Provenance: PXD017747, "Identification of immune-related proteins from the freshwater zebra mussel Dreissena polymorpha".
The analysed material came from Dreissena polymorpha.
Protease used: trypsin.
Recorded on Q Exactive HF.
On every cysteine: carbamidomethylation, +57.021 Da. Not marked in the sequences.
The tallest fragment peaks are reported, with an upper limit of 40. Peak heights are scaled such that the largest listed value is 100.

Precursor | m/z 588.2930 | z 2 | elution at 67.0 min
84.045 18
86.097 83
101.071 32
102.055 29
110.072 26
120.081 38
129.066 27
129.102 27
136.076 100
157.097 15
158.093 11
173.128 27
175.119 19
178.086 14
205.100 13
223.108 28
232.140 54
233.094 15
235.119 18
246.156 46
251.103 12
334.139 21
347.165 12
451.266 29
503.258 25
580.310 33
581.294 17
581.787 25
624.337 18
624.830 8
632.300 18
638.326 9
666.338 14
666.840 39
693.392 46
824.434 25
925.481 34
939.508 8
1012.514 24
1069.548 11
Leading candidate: YSTMLEYRL 0.99
Modified residues: none
Theoretical neutral mass: 1174.5692 Da
Bond coverage: 6 of 8
Stretches of unproven order: Y7-L9
Interpreted peaks: 136.076 = imm Y, 86.097 = imm L/I, 693.392 = y(5), 925.481 = y(7), 580.310 = y(4), 451.266 = y(3), 102.055 = imm E, 223.108 = a(2), 824.434 = y(6), 1012.514 = y(8), 334.139 = b(3)-H2O, 84.045 = imm E-H2O, 233.094 = b(2)-H2O, 251.103 = b(2)